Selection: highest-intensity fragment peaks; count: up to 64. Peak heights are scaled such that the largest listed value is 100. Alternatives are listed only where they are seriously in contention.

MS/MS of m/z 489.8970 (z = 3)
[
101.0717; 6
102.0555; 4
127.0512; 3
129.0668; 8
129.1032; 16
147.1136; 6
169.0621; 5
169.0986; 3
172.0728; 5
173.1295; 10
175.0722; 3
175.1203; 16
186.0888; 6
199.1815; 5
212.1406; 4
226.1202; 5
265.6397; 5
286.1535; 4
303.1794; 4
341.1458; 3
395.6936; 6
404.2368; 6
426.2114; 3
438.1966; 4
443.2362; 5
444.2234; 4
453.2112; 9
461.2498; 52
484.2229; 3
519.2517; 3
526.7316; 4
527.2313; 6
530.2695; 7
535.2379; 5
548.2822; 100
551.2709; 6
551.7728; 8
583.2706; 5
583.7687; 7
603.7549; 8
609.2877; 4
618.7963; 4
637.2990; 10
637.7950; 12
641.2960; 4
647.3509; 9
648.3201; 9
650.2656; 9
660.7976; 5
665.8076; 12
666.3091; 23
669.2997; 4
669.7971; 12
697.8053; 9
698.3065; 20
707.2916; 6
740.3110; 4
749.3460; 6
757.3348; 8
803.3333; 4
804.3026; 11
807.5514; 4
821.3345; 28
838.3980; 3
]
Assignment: KMQM[Oxidation]DGNVSGTQR (confidence 0.55); KM[Oxidation]QMDGNVSGTQR (confidence 0.40)
Fragment matches for the leading candidate:
| m/z | ion |
|---|---|
| 101.07 | imm(Q) |
| 172.07 | int. GN |
| 175.12 | y1 |
| 265.64 | y5-H2O^2 |
| 286.15 | y2-NH3 |
| 303.18 | y2 |
| 443.24 | y4-H2O |
| 444.22 | y4-NH3 |
| 461.25 | y4 |
| 484.22 | precursor-NH3^3 |
| 530.27 | y5-H2O |
| 535.24 | b4 |
| 548.28 | y5 |
| 647.35 | y6 |
| 650.27 | b5 |
| 707.29 | b6 |
| 757.33 | b7-CH4SO |
| 804.30 | b7-NH3 |
| 821.33 | b7 |

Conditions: Experimental condition: run type: standard; material: synthetic tryptic peptide pool. Acquisition details: instrument Orbitrap Fusion ETD, fragmentation HCD. These are synthetic peptides, not a digest.